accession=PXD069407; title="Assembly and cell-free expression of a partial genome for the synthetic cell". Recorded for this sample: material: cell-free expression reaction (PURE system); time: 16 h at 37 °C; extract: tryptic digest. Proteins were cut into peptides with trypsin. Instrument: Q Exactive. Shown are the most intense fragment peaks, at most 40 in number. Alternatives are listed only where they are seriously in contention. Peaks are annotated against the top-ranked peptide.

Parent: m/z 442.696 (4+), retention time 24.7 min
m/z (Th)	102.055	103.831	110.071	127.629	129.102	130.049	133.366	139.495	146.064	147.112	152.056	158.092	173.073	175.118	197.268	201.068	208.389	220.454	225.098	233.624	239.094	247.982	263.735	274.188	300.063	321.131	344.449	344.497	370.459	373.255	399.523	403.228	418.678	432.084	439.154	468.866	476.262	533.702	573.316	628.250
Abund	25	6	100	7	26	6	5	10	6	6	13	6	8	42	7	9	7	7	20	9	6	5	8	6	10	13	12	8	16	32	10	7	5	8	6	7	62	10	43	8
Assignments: 175.118 [y1 +R]; 274.188 [y2 +V]; 373.255 [y3 +V]; 476.262 [y4 +C]; 573.316 [y5 +P]; 225.098 [b2 +HS]; 628.250 [b5 +HEH]; 418.678 [b7^2+ +HA]; 533.702 [b9^2+ +DD]; 158.092 [y1-NH3]; 173.073 [int(PC-CO)]; 201.068 [int(PC)]; 439.154 [int(HADD)]; 102.055 [Imm-E]; 110.071 [Imm-H]
First choice: HSHEHHADDEPCVVR [99%]
Theoretical neutral mass: 1766.7543 Da
Explained intensity: 63%
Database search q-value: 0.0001